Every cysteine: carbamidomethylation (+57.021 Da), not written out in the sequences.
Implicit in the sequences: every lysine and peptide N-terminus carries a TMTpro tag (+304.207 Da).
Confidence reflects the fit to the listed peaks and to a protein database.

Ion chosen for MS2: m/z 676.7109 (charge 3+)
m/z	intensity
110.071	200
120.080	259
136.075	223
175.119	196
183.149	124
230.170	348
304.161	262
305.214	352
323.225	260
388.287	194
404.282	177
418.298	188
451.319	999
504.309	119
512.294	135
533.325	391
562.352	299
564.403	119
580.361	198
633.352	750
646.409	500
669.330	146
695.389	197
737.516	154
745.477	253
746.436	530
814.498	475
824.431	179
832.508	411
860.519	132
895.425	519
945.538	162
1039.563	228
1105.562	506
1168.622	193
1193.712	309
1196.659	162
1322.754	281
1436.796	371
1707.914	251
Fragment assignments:
- y1, 451.319
- y2, 580.361
- y3, 695.389
- y4, 824.431
- b1, 404.282
- b2, 533.325
- b3, 646.409
- b4, 745.477
- b5, 832.508
- y2-H2O, 562.352
- b5-H2O, 814.498
- b6-H2O, 945.538
- cleaved tag, 305.214
Peptide: VEIVSMLQEDEK, 99%
Modifications: only the fixed ones | Formula: C76[13C]14H152N16[15N]4O29S | Mass error: +0.1 ppm | Backbone bonds with an ion: 9 of 11 | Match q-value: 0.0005 | Protein match: Serine/threonine-protein phosphatase 4 regulatory subunit 3B (Ppp4r3b, Q922R5) | Protein positions: 300-311 | Species: Mus musculus | Neutral mass: 2027.111 Da

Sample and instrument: The sample material stems from Mus musculus. Sample details: material: chondrocytes; extract: total protein (unenriched); fraction: 03. The peptides result from digestion with trypsin. MS instrument: Orbitrap Fusion Lumos.